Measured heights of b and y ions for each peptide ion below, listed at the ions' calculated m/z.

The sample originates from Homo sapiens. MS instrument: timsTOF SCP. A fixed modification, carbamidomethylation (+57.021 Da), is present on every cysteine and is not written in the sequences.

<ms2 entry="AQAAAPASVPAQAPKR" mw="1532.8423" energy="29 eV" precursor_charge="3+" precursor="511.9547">
<mz>271.140 342.177 384.230 400.267 413.214 433.764 471.304 477.280 510.267 512.799 561.325 581.304 596.844 599.362 667.881 668.336 670.399 767.405 767.452 866.521 953.553 1024.590 1121.643</mz>
<i>321 146 585 175 323 199 404 272 118 156 989 199 256 367 173 167 140 175 999 99 213 270 150</i>
<assignment>"b3" "b4" "y7²⁺" "y3" "b5" "y8²⁺" "y4" "y9²⁺" "b6" "y10²⁺" "y11²⁺" "b7" "y12²⁺" "y5" "y14²⁺" "b8" "y6" "b9" "y7" "y8" "y9" "y10" "y11"</assignment>
</ms2>

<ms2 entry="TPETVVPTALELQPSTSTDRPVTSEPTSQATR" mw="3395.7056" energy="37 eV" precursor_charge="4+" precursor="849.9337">
<mz>528.266 627.335 724.388 760.395 825.435 896.472 1009.493 1073.522 1138.599</mz>
<i>652 632 581 938 887 469 999 693 816</i>
<assignment>"b5" "b6" "b7" "y7" "b8" "b9" "y19²⁺" "y20²⁺" "b11"</assignment>
</ms2>

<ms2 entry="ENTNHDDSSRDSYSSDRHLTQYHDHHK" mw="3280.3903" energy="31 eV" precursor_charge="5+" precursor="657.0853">
<mz>284.172 418.694 421.231 533.247 536.258 596.242 673.316 711.269 826.296 836.380 1063.475</mz>
<i>900 626 809 999 338 310 373 668 310 528 535</i>
<assignment>"y2" "y6²⁺" "y3" "y8²⁺" "y4" "b5" "y5" "b6" "b7" "y6" "y17²⁺"</assignment>
</ms2>